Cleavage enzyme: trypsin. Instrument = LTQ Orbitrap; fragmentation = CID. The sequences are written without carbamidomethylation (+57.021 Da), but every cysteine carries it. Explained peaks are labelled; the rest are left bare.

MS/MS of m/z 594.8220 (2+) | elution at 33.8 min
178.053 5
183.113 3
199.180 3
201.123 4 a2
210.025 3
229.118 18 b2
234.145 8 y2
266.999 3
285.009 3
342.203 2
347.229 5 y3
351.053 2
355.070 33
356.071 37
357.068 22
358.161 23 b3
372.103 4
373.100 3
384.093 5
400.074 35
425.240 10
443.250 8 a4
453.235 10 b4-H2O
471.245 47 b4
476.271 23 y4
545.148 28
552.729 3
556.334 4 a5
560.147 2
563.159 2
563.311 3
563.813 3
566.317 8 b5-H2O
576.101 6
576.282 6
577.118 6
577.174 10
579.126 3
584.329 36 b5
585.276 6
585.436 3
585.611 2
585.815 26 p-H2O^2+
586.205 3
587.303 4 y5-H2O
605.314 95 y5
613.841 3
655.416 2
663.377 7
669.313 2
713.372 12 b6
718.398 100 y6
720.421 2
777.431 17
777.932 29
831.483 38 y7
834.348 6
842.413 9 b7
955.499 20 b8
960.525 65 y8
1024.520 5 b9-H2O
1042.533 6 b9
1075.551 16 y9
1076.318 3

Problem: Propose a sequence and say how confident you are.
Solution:
#1 IDELIEEISK: high

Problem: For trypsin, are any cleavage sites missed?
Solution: Missed sites: 0.

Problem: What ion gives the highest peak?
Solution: m/z 718.398 is labelled y6, which refers to the last 6 residues (IEEISK), charge 1+.

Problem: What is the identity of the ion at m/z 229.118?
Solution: m/z 229.118 is assigned as b2, that is, the first 2 residues (ID), charge 1+.

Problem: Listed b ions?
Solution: b2, b3, b4, b5, b6, b7, b8 and b9.